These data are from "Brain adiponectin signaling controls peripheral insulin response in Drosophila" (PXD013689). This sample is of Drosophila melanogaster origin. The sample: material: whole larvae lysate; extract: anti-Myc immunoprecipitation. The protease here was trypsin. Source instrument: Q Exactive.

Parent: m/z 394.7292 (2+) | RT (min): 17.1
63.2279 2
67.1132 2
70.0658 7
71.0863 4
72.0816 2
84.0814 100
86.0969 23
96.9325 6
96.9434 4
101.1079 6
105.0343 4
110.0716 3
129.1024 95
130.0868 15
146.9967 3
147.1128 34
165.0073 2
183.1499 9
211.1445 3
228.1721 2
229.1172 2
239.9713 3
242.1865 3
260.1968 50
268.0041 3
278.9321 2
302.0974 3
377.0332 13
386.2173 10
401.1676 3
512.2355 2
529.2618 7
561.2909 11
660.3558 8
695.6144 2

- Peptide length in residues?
  7 residues in total.

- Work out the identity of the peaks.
  y1 147.1128, y2 260.1968, y5 561.2909, y6 660.3558, b2 228.1721, b5 529.2618, y1-H2O 129.1024, y1-NH3 130.0868, y2-H2O 242.1865, b2-NH3 211.1445, b5-NH3 512.2355, a1 101.1079, prec-NH3²⁺ 386.2173, internal EGD 302.0974, internal VEGD 401.1676, V immonium 72.0816, K-NH3 immonium 84.0814, L/I immonium 86.0969

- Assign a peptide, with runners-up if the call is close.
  {"KVEGDLK": "95%"}

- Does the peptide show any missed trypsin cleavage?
  Missed cleavages: 1; C-terminal to K1.

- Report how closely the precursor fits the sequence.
  Error in ppm: -0.2 (calculated m/z 394.7293).